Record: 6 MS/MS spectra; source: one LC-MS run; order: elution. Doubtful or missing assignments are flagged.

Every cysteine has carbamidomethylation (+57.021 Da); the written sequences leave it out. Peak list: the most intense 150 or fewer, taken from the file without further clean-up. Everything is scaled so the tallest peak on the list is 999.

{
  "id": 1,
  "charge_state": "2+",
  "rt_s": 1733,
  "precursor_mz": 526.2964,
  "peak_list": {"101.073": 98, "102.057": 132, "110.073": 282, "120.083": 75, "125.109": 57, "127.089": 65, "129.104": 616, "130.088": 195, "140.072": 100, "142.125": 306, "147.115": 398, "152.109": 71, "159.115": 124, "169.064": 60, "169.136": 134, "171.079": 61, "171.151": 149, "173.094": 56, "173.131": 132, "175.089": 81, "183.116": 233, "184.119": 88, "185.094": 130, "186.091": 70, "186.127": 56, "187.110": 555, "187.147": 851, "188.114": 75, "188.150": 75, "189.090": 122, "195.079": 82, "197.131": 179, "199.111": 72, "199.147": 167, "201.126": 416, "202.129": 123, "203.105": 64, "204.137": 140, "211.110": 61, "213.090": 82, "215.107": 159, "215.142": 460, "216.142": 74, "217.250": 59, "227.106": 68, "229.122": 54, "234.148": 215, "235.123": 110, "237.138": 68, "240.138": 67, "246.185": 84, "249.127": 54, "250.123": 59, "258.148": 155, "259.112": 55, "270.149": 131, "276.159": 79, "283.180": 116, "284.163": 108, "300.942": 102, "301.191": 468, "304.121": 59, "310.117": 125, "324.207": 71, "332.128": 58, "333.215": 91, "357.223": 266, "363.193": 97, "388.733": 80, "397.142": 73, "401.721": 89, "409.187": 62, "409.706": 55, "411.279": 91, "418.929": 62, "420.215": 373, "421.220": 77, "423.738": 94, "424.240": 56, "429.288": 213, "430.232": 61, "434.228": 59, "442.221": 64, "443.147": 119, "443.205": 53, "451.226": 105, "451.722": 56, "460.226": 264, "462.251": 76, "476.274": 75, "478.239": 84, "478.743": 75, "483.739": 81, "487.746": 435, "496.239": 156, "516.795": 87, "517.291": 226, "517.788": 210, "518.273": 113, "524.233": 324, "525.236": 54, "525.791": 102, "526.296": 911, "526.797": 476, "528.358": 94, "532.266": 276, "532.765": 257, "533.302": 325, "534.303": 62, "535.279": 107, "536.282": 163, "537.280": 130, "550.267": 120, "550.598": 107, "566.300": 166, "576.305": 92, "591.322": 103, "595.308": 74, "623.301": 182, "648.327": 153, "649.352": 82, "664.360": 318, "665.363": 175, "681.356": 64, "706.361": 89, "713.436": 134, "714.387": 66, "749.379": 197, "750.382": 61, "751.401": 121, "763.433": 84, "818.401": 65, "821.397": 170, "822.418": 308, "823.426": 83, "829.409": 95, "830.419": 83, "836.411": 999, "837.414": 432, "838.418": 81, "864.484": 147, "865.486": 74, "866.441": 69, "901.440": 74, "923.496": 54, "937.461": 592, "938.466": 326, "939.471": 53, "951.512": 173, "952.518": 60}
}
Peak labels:
y1 +K	147.115
y2 +V	246.185
y4 +TE	476.274
y6 +ST	664.360
y7 +V	763.433
y8 +T	864.484
y9 +S	951.512
b2 +VS	187.110
y1-H2O	129.104
y1-NH3	130.088
y8-H2O^2+	423.738
b3-H2O	270.149
a2	159.115
precursor-H2O^2+	516.795
precursor^2+	525.791
imm E	102.057
b2 isotope	188.114
y8-H2O^2+ isotope	424.240
precursor^2+ isotope	526.296
precursor^2+ 2nd isotope	526.797
y6 isotope	665.363
y8 isotope	865.486
y9 isotope	952.518
Assignment: VSTVSTTEVK with an M+1 precursor
P(correct): 0.90
Backbone bonds with an ion: 7 of 9

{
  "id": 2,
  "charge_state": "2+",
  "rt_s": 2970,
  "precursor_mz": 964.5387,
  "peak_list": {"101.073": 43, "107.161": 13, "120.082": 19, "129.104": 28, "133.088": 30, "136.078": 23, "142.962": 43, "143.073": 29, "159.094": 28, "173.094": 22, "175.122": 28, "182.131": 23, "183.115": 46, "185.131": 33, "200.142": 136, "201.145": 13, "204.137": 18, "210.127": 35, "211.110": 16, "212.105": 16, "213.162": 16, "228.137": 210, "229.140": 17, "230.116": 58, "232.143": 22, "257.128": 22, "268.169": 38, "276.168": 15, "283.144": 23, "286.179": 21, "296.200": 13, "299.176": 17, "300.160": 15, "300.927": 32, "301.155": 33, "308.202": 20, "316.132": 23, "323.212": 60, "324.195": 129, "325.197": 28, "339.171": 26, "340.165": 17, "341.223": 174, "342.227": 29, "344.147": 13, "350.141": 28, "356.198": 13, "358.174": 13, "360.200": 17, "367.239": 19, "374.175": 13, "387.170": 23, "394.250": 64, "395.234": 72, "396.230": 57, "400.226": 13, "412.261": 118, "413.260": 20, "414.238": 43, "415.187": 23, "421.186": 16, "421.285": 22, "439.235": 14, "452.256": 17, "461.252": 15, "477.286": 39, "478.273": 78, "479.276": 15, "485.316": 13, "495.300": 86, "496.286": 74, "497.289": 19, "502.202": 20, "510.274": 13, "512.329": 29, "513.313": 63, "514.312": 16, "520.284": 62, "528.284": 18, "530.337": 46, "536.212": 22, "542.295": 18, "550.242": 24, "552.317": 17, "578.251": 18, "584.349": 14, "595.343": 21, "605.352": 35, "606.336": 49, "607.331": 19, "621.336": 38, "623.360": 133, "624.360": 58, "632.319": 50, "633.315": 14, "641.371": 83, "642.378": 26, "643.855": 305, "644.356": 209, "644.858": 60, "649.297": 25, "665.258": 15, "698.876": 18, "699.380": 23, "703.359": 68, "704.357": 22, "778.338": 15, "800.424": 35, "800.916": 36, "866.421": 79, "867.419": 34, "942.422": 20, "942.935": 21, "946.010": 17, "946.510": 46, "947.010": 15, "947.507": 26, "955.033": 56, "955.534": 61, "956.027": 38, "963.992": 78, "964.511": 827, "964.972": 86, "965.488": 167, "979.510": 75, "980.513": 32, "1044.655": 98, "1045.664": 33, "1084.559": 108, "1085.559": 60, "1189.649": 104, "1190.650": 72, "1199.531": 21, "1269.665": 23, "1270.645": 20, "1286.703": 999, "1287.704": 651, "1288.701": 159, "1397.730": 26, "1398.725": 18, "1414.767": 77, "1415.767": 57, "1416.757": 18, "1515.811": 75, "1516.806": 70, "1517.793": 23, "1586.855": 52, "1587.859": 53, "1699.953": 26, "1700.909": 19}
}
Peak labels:
y1 +R	175.122
y2 +G	232.143
y3 +Q	360.200
y4 +T	461.252
y6 +GN	632.319
y7 +A	703.359
y8 +Y	866.421
y9 +L	979.510
y11 +PI	1189.649
y12 +P	1286.703
y12^2+	643.855
y13 +Q	1414.767
y14 +T	1515.811
y15 +A	1586.855
b2 +QV	228.137
b3 +L	341.223
b4 +A	412.261
b5 +T	513.313
b6 +Q	641.371
y12-NH3	1269.665
y13-NH3	1397.730
y13-H2O^2+	698.876
b2-H2O	210.127
b2-NH3	211.110
b3-H2O	323.212
b3-NH3	324.195
b4-H2O	394.250
b4-NH3	395.234
b5-H2O	495.300
b5-NH3	496.286
b6-H2O	623.360
a1	101.073
a2	200.142
a5	485.316
precursor-H2O^2+	955.033
internal AT	173.094
internal LA	185.131
internal TQ-H2O	212.105
internal VL	213.162
internal TQ	230.116
internal LAT-H2O	268.169
internal ATQ-H2O	283.144
internal LAT	286.179
internal ATQ	301.155
internal PPI	308.202
internal LATQ	414.238
internal PPIL	421.285
internal PPILY	584.349
imm Y	136.078
a2 isotope	201.145
b2 isotope	229.140
b3-NH3 isotope	325.197
b3 isotope	342.227
b5-NH3 isotope	497.289
b5 isotope	514.312
b6-H2O isotope	624.360
b6 isotope	642.378
y12^2+ isotope	644.356
y12^2+ 2nd isotope	644.858
y13-H2O^2+ isotope	699.380
y7 isotope	704.357
y8 isotope	867.419
precursor-H2O^2+ isotope	955.534
precursor-H2O^2+ 2nd isotope	956.027
y9 isotope	980.513
y11 isotope	1190.650
y12 isotope	1287.704
y12 2nd isotope	1288.701
y13-NH3 isotope	1398.725
y13 isotope	1415.767
y14 isotope	1516.806
y15 isotope	1587.859
Assignment: QVLATQPPILYAGNTQGR with an M+1 precursor
P(correct): 0.99
Backbone bonds with an ion: 14 of 17 | From protein: Exonuclease (CKN69_08475, A0A7Z8CY13) | Residues: 203-220

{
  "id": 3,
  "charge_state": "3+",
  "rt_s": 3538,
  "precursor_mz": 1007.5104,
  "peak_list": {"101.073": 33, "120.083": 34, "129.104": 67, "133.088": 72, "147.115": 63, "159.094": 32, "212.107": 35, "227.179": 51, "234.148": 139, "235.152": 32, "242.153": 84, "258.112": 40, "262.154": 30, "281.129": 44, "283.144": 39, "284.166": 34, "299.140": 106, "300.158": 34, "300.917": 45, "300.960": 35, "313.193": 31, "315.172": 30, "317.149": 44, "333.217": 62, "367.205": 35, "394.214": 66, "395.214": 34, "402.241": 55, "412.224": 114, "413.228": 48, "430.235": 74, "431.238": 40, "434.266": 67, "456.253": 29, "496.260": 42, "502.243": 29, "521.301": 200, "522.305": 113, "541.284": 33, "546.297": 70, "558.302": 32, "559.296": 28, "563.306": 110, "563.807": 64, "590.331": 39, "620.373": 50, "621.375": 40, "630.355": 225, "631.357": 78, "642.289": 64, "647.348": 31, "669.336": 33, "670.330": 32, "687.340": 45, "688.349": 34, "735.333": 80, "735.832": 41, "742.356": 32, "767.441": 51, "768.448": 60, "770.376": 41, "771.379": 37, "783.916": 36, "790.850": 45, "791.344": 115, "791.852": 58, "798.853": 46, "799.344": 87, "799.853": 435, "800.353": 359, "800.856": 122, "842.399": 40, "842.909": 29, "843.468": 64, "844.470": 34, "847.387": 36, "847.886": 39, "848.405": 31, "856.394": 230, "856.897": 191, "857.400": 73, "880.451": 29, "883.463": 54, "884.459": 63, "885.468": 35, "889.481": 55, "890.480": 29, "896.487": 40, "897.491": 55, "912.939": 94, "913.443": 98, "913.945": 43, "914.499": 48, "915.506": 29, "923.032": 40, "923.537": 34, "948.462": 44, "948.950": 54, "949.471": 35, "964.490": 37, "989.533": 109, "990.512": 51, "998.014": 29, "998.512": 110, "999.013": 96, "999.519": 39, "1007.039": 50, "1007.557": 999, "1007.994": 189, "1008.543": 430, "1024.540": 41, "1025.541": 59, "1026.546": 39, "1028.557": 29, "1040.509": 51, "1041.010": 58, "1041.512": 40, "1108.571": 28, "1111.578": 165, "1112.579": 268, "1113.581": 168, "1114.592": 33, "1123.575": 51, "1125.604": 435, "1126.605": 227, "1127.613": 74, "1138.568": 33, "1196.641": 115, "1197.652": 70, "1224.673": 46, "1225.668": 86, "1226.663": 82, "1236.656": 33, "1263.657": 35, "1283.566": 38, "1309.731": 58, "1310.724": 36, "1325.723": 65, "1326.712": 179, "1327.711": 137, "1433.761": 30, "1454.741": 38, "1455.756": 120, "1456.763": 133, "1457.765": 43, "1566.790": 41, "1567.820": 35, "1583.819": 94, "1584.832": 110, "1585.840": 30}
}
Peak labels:
y1 +K	147.115
y6	630.355
y9 +GGV	843.468
y10 +A	914.499
y11 +N	1028.557
y12 +P	1125.604
y12^2+	563.306
y13 +A	1196.641
y14 +L	1309.731
b12	1283.566
b12^2+	642.289
b13^2+ +W	735.333
b14^2+ +E	799.853
b15^2+ +I	856.394
b16^2+ +L	912.939
b17^2+ +A	948.462
y1-H2O	129.104
y10-H2O	896.487
y12-NH3	1108.571
b14-H2O^2+	790.850
b14-NH3^2+	791.344
b15-H2O^2+	847.387
internal APN	283.144
internal PNAGGV	496.260
imm F	120.083
imm W	159.094
y12^2+ isotope	563.807
y6 isotope	631.357
b13^2+ isotope	735.832
b14-NH3^2+ isotope	791.852
b14^2+ isotope	800.353
b14^2+ 2nd isotope	800.856
y9 isotope	844.470
b15-H2O^2+ isotope	847.886
b15^2+ isotope	856.897
b15^2+ 2nd isotope	857.400
b16^2+ isotope	913.443
b16^2+ 2nd isotope	913.945
y10 isotope	915.506
y12 isotope	1126.605
y12 2nd isotope	1127.613
y13 isotope	1197.652
y14 isotope	1310.724
Assignment: NN[+0.9840]GGGHVNHTFFWEILAPNAGGVPTGEVK
P(correct): 0.70
Not ruled out: N[+0.9840]NGGGHVNHTFFWEILAPNAGGVPTGEVK [0.10]; NNGGGHVN[+0.9840]HTFFWEILAPNAGGVPTGEVK [0.05]
The doubt is over which residue is modified.

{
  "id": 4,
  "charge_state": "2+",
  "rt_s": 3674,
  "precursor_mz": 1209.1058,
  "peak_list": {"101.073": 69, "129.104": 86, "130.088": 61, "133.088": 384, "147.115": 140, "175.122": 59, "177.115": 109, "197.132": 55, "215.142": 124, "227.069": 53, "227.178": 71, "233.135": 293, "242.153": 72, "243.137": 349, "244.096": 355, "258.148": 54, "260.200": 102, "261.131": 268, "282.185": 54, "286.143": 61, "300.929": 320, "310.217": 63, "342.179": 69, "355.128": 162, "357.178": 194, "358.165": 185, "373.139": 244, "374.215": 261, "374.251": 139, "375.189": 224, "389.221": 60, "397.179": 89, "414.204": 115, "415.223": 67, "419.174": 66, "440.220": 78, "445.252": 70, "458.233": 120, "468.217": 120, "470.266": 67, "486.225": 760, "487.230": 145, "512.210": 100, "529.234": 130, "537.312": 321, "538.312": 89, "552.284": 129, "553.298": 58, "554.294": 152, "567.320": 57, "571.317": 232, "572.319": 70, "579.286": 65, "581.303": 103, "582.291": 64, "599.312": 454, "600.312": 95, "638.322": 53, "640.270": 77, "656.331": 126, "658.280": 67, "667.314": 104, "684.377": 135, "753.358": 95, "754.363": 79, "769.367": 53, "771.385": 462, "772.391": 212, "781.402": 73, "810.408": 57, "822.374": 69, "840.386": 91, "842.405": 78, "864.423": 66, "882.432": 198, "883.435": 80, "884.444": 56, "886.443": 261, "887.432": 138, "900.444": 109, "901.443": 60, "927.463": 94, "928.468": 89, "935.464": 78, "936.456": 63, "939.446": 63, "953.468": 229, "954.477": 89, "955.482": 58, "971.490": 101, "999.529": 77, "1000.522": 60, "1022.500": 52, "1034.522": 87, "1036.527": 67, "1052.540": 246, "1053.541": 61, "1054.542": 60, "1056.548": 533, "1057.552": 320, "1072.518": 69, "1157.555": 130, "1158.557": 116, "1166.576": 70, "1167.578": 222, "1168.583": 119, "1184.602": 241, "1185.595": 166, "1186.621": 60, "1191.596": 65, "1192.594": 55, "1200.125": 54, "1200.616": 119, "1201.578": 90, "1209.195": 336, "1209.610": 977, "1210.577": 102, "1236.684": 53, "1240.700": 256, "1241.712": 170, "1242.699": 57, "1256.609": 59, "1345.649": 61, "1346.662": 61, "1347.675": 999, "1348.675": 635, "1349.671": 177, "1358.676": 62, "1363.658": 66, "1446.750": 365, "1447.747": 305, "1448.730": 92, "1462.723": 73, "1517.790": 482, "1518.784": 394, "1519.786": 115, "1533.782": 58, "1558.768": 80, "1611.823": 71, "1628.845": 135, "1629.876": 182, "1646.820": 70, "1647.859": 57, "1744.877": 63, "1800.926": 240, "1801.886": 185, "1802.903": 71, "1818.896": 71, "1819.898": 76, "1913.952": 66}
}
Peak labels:
y1 +K	147.115
y3 +NQ	389.221
y4 +Y	552.284
y5 +D	667.314
y7 +FL	927.463
y9 +TE	1157.555
y10 +V	1256.609
y15^2+	900.444
b2 +M[+15.9949]I	261.131
b3 +I	374.215
b4 +A	445.252
y1-H2O	129.104
y1-NH3	130.088
y2-NH3	258.148
b2-CH4SO	197.132
b3-CH4SO	310.217
b8-NH3	842.405
a2	233.135
imm Q	101.073
y7 isotope	928.468
y9 isotope	1158.557
Assignment: M[+15.9949]IIAN[+0.9840]GLEAETVTEFLDYNQK with an M+1 precursor
P(correct): 0.85
Backbone bonds with an ion: 11 of 20 | From protein: Multidrug ABC transporter permease (CKN69_12895, A0A7Z8CXI7) | Residues: 216-236

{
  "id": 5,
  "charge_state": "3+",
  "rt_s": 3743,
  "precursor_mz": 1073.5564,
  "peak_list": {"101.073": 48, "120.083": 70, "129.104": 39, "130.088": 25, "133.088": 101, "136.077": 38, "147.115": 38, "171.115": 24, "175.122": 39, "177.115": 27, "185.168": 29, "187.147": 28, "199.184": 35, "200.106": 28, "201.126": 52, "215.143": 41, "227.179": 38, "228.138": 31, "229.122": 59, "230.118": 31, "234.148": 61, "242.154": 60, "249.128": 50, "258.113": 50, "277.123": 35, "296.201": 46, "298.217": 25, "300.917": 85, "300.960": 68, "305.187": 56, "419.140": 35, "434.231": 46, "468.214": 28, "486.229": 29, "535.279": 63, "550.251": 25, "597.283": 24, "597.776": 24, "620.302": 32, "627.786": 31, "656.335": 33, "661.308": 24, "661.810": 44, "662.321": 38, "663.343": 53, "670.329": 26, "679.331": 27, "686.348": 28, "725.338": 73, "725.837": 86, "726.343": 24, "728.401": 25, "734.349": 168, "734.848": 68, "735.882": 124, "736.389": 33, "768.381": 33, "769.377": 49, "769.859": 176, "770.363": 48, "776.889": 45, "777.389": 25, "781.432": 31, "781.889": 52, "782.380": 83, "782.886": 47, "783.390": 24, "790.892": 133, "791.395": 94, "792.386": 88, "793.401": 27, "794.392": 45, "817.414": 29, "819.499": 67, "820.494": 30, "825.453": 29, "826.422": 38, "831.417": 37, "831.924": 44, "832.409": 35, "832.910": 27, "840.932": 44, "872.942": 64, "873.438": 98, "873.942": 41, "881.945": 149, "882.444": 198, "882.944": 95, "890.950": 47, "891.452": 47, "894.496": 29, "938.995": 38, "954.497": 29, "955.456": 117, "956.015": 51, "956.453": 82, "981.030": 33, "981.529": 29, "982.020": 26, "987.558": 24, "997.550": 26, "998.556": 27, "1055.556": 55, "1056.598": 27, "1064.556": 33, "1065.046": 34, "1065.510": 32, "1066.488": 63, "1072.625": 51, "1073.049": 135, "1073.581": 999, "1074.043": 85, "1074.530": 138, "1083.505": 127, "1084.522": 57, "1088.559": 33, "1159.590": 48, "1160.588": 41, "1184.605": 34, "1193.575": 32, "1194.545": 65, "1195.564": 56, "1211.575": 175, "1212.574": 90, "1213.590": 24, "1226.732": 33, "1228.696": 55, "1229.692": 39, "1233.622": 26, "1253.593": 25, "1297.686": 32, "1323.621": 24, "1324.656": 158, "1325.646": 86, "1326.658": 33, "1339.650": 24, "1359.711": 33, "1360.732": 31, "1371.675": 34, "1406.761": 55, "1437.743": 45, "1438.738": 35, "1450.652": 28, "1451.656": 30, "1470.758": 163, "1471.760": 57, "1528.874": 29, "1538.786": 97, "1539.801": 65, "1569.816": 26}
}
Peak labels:
y1 +K	147.115
y2 +S	234.148
y3 +A	305.187
y4 +E	434.231
y5 +T	535.279
y6 +Q	663.343
y7 +E	792.386
y8 +Y	955.456
y9 +Q	1083.505
y10 +Q	1211.575
y11 +I	1324.656
y12 +I	1437.743
y13 +T	1538.786
b2 +QE	258.113
b4 +LD	486.229
b12	1339.650
b12^2+	670.329
b13^2+ +Q	734.349
b14^2+ +L	790.892
b16^2+ +VT	890.950
y1-H2O	129.104
y1-NH3	130.088
y9-H2O	1065.510
y9-NH3	1066.488
y10-H2O	1193.575
y10-NH3	1194.545
y10-H2O^2+	597.283
y10-NH3^2+	597.776
b4-H2O	468.214
b7-H2O	769.377
b12-H2O^2+	661.308
b12-NH3^2+	661.810
b13-NH3	1450.652
b13-H2O^2+	725.338
b13-NH3^2+	725.837
b14-H2O^2+	781.889
b14-NH3^2+	782.380
b15-H2O^2+	831.417
b15-NH3^2+	831.924
b16-H2O^2+	881.945
b16-NH3^2+	882.444
b17-NH3^2+	938.995
a1	101.073
a2	230.118
internal TL-CO	187.147
internal II-CO	199.184
internal QA	200.106
internal VT	201.126
internal TL	215.143
internal II	227.179
internal LD	229.122
internal QL	242.154
imm Y	136.077
b13-NH3^2+ isotope	726.343
b13^2+ isotope	734.848
b14-NH3^2+ isotope	782.886
b14-NH3^2+ 2nd isotope	783.390
b14^2+ isotope	791.395
b16-NH3^2+ isotope	882.944
b16^2+ isotope	891.452
y8 isotope	956.453
y10 isotope	1212.574
y12 isotope	1438.738
b13-NH3 isotope	1451.656
y13 isotope	1539.801
Assignment: QELDSTLDHTQAQLVTIIQQYEQTEASK with an M+1 precursor
P(correct): 0.99
Backbone bonds with an ion: 18 of 27 | From protein: Chromosome partition protein Smc (smc, A0A7Z8CXQ5) | Residues: 277-304

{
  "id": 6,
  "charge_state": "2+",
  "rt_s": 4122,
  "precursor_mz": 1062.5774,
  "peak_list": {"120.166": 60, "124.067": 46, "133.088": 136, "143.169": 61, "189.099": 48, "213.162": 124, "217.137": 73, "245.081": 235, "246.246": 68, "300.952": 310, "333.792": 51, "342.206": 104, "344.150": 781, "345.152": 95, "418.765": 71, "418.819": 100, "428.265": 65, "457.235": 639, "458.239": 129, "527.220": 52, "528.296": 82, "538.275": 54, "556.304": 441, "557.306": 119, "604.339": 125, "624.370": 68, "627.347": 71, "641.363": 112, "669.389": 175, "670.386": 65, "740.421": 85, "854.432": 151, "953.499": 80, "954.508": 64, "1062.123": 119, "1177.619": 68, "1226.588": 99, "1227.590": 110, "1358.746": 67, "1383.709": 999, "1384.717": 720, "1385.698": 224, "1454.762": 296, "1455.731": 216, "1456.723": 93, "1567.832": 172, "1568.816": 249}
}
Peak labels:
y5	604.339
y7 +SY	854.432
y8 +V	953.499
y11 +PFW	1383.709
y12 +A	1454.762
y13 +L	1567.832
b2 +DE	245.081
b3 +V	344.150
b4 +L	457.235
b5 +V	556.304
b6 +L	669.389
b7 +A	740.421
internal VL	213.162
internal EVL	342.206
b3 isotope	345.152
b4 isotope	458.239
b5 isotope	557.306
y8 isotope	954.508
y11 isotope	1384.717
Assignment: DEVLVLAPFWVSYTEQVK with an M+1 precursor
P(correct): 0.99
Backbone bonds with an ion: 9 of 17

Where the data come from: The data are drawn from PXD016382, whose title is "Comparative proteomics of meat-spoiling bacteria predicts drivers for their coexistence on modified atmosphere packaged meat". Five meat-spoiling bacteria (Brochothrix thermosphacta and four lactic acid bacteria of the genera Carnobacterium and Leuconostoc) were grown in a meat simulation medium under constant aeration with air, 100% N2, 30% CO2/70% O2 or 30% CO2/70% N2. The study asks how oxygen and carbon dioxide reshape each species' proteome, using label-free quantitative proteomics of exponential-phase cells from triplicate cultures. Experimental condition: material: bacterial cells; medium: meat simulation medium; time: exponential growth phase. The peptides come from proteins digested with trypsin. The instrument was Q Exactive HF-X, and the fragmentation method was HCD.